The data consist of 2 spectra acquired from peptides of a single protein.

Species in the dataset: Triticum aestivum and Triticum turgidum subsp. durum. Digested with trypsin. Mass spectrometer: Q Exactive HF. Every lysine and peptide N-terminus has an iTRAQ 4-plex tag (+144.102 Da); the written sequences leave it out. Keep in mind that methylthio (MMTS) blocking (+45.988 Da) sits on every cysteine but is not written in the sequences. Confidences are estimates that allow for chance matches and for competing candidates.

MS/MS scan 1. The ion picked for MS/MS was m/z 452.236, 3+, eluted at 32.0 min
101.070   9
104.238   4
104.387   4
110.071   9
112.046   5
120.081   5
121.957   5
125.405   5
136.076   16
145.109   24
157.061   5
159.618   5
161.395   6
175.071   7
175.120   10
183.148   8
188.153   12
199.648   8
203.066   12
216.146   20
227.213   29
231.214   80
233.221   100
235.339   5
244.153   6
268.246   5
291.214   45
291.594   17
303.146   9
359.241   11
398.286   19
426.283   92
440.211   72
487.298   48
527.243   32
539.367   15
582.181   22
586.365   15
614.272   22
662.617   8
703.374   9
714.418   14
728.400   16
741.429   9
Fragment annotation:
| m/z | ion |
|---|---|
| 145.109 | cleaved tag |
| 188.153 | a1 |
| 216.146 | b1 |
| 291.214 | y1 |
| 398.286 | a3 |
| 426.283 | b3 |
| 440.211 | y2 |
| 527.243 | y3 |
| 539.367 | b4 |
| 614.272 | y4 |
| 741.429 | b6 |
Peptide call: APILSDSSCK
Posterior probability: 99%

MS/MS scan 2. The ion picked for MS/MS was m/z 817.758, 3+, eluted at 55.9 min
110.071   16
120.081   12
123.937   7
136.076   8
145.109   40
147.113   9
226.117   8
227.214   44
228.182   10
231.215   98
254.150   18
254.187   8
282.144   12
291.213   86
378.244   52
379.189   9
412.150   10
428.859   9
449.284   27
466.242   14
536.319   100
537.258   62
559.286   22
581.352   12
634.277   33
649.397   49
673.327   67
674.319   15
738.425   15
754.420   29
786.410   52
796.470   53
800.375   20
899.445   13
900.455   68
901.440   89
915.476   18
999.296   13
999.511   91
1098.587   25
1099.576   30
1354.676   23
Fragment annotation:
| m/z | ion |
|---|---|
| 120.081 | immonium F |
| 145.109 | cleaved tag |
| 291.213 | y1 |
| 378.244 | y2 |
| 449.284 | y3 |
| 536.319 | y4 |
| 559.286 | b4 |
| 649.397 | y5 |
| 673.327 | b5 |
| 786.410 | b6 |
| 796.470 | y6 |
| 900.455 | b7 |
| 999.511 | b8 |
| 1098.587 | b9 |
Peptide call: LGEDNINVVEGNEQFISASK
Posterior probability: 99%

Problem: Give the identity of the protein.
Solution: Serine protease 1 (PRSS1, P00760, Bos taurus).

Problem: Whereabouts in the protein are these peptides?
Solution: LGEDNINVVEGNEQFISASK (73-92), APILSDSSCK (163-172).

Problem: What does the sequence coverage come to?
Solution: The peptides include 30 of the 246 residues of the protein (12%).